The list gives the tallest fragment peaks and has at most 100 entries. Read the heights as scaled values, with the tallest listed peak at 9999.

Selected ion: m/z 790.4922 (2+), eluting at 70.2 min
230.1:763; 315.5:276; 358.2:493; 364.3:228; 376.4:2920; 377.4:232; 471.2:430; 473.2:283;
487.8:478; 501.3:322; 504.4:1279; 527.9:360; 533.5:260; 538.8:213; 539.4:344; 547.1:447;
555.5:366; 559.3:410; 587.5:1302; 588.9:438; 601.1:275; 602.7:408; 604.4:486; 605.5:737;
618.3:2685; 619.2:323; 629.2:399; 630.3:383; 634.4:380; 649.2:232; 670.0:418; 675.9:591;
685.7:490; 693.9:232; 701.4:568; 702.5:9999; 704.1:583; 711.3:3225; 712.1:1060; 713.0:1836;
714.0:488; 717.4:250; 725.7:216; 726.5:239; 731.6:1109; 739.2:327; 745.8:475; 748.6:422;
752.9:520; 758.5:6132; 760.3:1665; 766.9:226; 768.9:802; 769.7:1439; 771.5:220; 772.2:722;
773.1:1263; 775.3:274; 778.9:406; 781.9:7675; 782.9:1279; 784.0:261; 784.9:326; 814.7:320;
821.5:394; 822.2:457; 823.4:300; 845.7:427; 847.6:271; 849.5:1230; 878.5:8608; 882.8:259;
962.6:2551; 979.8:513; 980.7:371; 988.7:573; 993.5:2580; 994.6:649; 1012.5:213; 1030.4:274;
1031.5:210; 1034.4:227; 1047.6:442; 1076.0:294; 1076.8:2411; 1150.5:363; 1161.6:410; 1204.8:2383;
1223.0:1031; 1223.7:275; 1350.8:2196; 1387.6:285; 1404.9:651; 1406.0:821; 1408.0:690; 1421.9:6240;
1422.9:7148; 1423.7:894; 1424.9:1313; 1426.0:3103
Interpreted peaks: b2 (702.5); y5 (878.5); parent-H2O^2 (781.9); y1 (376.4); y3 (618.3); y6 (993.5); b4 (962.6); b5 (1076.8); b6 (1204.8); b1 (587.5); y2 (504.4); b3 (849.5); y4 (731.6); y6 isotope (994.6); a3 (821.5); y3 isotope (619.2); y1 isotope (377.4)
Peptide call: [TMT6plex]-K[TMT6plex]DFINQK[TMT6plex]
Match confidence: confident, 99%
Alternative assignments: none found
Modified residues: a TMT 6/10/11-plex tag on the N-terminus, a TMT 6/10/11-plex tag on K1 and a TMT 6/10/11-plex tag on K7; Elemental formula: C64[13C]12H125N14[15N]3O18; Theoretical neutral mass: 1578.9702 Da; Explained intensity: 42%; Bonds covered: 6 of 6; From protein: Beta-glucosidase 4 (PAPYR_3664, A0ABQ8URW1); Position in protein: 100-106; Protein's organism: Paratrimastix pyriformis; Order not fixed by the main ion series: none

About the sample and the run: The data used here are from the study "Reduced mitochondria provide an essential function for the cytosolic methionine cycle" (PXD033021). Sample organism: Paratrimastix pyriformis. Sample conditions: material: cells; tmt channels: differential centrifugation subcellular fractions (LOPIT). The sample was digested using trypsin. Acquired on Orbitrap Fusion with CID. Fragment masses are of low resolution, good to about 0.5 m/z.